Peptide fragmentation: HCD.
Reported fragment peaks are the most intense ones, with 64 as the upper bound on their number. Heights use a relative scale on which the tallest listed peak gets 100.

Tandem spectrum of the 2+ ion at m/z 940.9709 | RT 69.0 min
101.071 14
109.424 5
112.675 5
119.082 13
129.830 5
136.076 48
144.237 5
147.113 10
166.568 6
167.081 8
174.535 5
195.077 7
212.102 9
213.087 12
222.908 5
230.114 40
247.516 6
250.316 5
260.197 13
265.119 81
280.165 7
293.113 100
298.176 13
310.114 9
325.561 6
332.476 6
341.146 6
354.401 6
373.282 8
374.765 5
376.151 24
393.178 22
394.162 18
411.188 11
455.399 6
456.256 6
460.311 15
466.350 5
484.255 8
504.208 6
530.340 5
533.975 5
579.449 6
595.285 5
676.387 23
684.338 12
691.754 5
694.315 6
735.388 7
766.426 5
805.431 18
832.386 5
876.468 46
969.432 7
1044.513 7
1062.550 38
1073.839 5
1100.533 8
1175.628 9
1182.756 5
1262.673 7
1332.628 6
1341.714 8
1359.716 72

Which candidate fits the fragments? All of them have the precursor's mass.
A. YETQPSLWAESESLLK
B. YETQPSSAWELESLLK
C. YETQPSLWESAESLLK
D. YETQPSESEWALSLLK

YETQPSLWAESESLLK, candidate A. Matched b and y fragment ions: 13 for A, 9 for B, 11 for C and 9 for D.

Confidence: 0.99
Identified fragments:
| m/z | ion |
|---|---|
| 101.07 | Imm-Q |
| 136.08 | Imm-Y |
| 147.11 | y1+ |
| 212.10 | internal TQ-H2O |
| 230.11 | internal TQ |
| 260.20 | y2+ |
| 265.12 | a2+ |
| 280.17 | internal PSL-H2O |
| 293.11 | b2+ |
| 298.18 | internal PSL |
| 373.28 | y3+ |
| 376.15 | b3-H2O+ |
| 394.16 | b3+ |
| 460.31 | y4+ |
| 484.26 | internal PSLW |
| 504.21 | b4-H2O+ |
| 676.39 | y6+ |
| 684.34 | internal PSLWAE |
| 735.39 | y13-H2O++ |
| 805.43 | y7+ |
| 876.47 | y8+ |
| 1062.55 | y9+ |
| 1175.63 | y10+ |
| 1262.67 | y11+ |
| 1341.71 | y12-H2O+ |
| 1359.72 | y12+ |